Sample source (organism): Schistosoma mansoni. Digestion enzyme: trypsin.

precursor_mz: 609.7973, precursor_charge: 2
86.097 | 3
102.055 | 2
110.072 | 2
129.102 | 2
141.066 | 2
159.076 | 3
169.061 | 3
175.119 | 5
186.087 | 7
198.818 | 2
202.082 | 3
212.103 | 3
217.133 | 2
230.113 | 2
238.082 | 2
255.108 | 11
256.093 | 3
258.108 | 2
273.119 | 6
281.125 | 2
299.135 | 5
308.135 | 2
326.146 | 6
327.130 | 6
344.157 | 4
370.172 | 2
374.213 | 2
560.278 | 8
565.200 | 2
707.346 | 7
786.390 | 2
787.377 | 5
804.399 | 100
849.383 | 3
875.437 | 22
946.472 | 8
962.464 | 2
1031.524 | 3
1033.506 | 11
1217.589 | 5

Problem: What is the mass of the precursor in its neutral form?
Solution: Subtract 1.00728 from the m/z and multiply the result by 2: 1217.580 Da.

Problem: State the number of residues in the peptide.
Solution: The peptide has 12 residues.

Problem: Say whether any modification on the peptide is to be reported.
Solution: No modifications to list.

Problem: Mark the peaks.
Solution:
804.399 → y7
875.437 → y8
255.108 → b3-H2O
1033.506 → y10
560.278 → y5
946.472 → y9
707.346 → y6
186.087 → b2
326.146 → b4-H2O
273.119 → b3
327.130 → b4-NH3
787.377 → y7-NH3
175.119 → y1
344.157 → b4
159.076 → int. SA
256.093 → b3-NH3
212.103 → int. SAA-H2O
169.061 → b2-NH3
202.082 → int. NS
230.113 → int. SAA
374.213 → y3
141.066 → int. SA-H2O
786.390 → y7-H2O
102.055 → E immonium
258.108 → int. EQ

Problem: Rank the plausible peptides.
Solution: ANSAAPFGEQAR [0.99]